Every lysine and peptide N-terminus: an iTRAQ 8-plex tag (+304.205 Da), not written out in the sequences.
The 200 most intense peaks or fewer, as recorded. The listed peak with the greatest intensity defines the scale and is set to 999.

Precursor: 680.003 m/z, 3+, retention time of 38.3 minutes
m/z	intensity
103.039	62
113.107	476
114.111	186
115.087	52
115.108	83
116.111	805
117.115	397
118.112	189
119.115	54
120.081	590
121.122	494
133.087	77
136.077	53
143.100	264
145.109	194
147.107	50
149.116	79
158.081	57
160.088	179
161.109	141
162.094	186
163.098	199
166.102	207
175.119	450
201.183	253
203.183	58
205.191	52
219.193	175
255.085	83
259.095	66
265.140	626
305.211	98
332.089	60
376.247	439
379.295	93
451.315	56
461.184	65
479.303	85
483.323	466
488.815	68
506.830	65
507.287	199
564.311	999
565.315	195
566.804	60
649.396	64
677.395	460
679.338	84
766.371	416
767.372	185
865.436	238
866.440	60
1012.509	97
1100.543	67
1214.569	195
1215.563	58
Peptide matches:
* AMGIM[+15.9949]N[+0.9840]SFVSDIFER, speculative, 30%
Observed mass: 2036.987 Da
Marked peaks: {"113.107": "reporter", "114.111": "reporter", "115.108": "reporter", "116.111": "reporter", "117.115": "reporter", "118.112": "reporter", "119.115": "reporter", "121.122": "reporter", "175.119": "y1", "305.211": "tag ion", "376.247": "b1", "507.287": "b2", "564.311": "b3", "565.315": "b3 M+1", "649.396": "a4", "677.395": "b4", "766.371": "y6", "767.372": "y6 M+1", "865.436": "y7", "866.440": "y7 M+1", "1012.509": "y8", "1214.569": "y10", "1215.563": "y10 M+1"}

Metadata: Sample origin: Acanthochromis polyacanthus. Recorded for this sample: material: whole brain; time: juvenile, 5 weeks old; extract: protein, tryptic peptides, SCX fractionated; mixed channels: control and elevated CO2 (short-term, long-term, inter-generational) for sensitive and tolerant parental phenotypes. Enzyme used for proteolysis: trypsin. Spectrometer: Q Exactive HF.